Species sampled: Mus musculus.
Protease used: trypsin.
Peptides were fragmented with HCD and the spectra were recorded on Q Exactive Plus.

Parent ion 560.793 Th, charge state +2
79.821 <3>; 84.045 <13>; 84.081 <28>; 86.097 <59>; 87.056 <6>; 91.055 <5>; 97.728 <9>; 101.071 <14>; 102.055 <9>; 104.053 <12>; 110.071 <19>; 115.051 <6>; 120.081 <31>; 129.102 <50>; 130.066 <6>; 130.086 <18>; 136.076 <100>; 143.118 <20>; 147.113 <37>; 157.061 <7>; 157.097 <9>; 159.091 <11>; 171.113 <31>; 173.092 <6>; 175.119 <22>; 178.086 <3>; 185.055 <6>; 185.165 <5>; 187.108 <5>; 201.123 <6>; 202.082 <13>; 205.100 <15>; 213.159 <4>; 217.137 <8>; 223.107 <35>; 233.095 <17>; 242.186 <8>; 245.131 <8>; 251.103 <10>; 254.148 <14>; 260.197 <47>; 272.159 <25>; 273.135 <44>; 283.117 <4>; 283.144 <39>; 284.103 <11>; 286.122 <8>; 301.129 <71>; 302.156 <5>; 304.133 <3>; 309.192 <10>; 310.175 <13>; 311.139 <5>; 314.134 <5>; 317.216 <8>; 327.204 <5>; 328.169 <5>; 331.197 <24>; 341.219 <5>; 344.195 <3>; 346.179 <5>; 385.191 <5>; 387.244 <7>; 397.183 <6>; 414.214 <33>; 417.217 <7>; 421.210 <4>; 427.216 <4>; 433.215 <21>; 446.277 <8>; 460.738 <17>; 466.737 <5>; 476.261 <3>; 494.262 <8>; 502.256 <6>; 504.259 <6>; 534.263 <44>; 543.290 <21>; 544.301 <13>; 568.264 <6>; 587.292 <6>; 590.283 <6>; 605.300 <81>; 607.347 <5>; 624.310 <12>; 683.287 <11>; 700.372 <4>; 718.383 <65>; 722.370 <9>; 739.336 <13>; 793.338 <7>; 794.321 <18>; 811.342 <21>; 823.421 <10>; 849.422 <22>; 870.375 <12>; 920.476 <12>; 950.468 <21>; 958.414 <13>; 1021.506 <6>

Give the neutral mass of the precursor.
Subtract 1.00728 from the m/z and multiply the result by 2: 1119.571 Da.

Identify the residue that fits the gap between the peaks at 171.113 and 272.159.
The distance between the peaks is 101.046, which fits the residue mass of threonine (T), 101.048.

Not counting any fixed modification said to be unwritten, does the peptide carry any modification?
The answer is no.

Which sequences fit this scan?
1) VATMLATGSNR - high

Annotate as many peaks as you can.
605.300,y6+
718.383,y7+
86.097,Imm-L/I
534.263,y5+
171.113,b2+
272.159,b3+
175.119,y1+
849.422,y8+
433.215,y4+
950.468,y9+
143.118,a2+
254.148,b3-H2O+
104.053,Imm-M
286.122,internal ATM-H2O
417.217,internal ATML
587.292,y6-H2O+
87.056,Imm-N
502.256,y10-H2O++
1021.506,y10+
385.191,b4-H2O+
328.169,internal TML-H2O
466.737,y9-H2O++
346.179,internal TML
700.372,y7-H2O+
304.133,internal ATM

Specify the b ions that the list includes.
b2 and b3.

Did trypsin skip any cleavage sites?
No site was missed.